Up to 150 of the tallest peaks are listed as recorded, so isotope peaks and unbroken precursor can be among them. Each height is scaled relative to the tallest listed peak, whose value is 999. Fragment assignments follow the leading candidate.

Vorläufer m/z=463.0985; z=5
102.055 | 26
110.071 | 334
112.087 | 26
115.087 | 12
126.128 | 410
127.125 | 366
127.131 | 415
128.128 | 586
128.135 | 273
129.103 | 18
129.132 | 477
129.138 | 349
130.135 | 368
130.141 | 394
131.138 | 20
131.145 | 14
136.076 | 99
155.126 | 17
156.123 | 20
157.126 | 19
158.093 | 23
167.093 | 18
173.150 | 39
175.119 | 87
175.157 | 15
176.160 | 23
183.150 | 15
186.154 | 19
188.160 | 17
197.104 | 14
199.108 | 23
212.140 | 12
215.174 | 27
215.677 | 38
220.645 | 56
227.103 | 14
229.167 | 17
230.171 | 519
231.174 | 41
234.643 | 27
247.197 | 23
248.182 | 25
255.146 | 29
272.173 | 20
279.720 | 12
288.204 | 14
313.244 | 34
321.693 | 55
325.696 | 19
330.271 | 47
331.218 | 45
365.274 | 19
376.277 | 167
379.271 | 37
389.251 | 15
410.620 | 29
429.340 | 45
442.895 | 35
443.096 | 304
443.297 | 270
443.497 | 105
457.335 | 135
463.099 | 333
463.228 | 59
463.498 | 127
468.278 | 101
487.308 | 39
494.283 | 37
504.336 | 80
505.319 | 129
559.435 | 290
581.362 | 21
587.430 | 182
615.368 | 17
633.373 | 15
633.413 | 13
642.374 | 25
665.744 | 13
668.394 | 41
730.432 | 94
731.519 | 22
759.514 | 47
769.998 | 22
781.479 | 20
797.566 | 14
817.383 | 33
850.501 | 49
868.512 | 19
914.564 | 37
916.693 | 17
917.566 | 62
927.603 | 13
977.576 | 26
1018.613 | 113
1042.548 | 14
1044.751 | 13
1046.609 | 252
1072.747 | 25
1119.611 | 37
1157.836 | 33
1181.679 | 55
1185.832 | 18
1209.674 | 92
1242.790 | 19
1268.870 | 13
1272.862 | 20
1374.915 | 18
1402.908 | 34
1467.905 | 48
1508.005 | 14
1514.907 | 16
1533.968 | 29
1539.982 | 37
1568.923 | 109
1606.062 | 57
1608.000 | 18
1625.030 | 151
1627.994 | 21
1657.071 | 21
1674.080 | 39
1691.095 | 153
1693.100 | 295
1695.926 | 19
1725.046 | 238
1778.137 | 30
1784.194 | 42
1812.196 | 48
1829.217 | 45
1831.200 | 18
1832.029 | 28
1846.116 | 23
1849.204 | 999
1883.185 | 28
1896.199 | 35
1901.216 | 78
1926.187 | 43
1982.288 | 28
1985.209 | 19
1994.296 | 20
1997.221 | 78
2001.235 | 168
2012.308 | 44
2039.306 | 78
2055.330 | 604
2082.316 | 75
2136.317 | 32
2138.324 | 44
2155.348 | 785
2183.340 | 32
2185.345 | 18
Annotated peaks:
ion	m/z
y1 +R	175.119
y2 +P	272.173
y5 +GK[+229.1629]K[+100.0160]	914.564
y8 +NK[+229.1629]E	1514.907
y9 +L	1627.994
y10 +P	1725.046
b1 +[+229.1629]-K[+229.1629]	587.430
b3 +PL	797.566
b5 +NK[+229.1629]	1268.870
b8 +EGK[+229.1629]	1812.196
y1-NH3	158.093
y2-NH3	255.146
a1	559.435
a8	1784.194
prec^5	463.099
immonium E	102.055
immonium R-NH3	112.087
intact tag	230.171
reporter ion	126.128
reporter ion	127.125
reporter ion	127.131
reporter ion	128.128
reporter ion	128.135
reporter ion	129.132
reporter ion	129.138
reporter ion	130.135
reporter ion	130.141
reporter ion	131.138
reporter ion	131.145
intact tag+i	231.174
Sequence: [+229.1629]-K[+229.1629]PLNK[+229.1629]EGK[+229.1629]K[+100.0160]PR (confidence 35%)
Precursor neutral mass: 2310.456 Da

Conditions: Sample source (organism): Homo sapiens. Recorded for this sample: strain: iPSC line with NKX2-1 GFP and SFTPC tdTomato reporters; material: iPSC-derived alveolar epithelial type 2 cells; genotype: doxycycline-inducible KRAS G12D in AAVS1; extract: whole proteome; tmt mix: doxycycline vs vehicle. The protease used was trypsin. Mass spectrometer: Q Exactive HF-X. Note that fragments of known charge are reported as if singly charged.